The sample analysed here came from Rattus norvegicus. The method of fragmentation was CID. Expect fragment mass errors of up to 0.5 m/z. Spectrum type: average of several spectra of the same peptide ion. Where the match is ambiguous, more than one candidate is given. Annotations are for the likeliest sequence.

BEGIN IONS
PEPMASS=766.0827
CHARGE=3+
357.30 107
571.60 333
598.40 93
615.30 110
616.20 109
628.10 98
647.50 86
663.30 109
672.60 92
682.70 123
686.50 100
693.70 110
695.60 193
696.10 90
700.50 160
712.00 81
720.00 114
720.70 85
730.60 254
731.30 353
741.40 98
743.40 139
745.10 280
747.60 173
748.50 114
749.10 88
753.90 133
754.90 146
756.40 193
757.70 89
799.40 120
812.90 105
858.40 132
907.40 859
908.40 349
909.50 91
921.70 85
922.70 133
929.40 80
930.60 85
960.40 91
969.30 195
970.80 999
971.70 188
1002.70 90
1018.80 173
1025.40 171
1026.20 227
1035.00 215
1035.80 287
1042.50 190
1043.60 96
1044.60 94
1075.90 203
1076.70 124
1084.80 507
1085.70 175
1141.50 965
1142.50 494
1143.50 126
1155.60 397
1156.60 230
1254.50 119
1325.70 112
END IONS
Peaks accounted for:
m/z 663.30: y6
m/z 907.40: y8
m/z 1141.50: y10
m/z 571.60: y10^2
m/z 1254.50: y11
m/z 628.10: y11^2
m/z 1325.70: y12
m/z 720.00: y13^2
m/z 812.90: y15^2
m/z 970.80: y18^2
m/z 1035.00: y19^2
m/z 1084.80: y20^2
m/z 357.30: b3
m/z 858.40: b8
m/z 1042.50: b10
m/z 1155.60: b11
m/z 695.60: b13^2
m/z 969.30: b18^2
m/z 1018.80: b19^2
m/z 686.50: b13-H2O^2
m/z 908.40: y8+i
m/z 1043.60: b10+i
m/z 1142.50: y10+i
m/z 1156.60: b11+i
Interpretation: KVEPFASVIALPHPFSSEVNK
Probability correct: 99%
Modifications: none; Chemical formula: C107H166N26O30; Calculated monoisotopic mass: 2295.2263 Da; Bonds covered: 12 of 20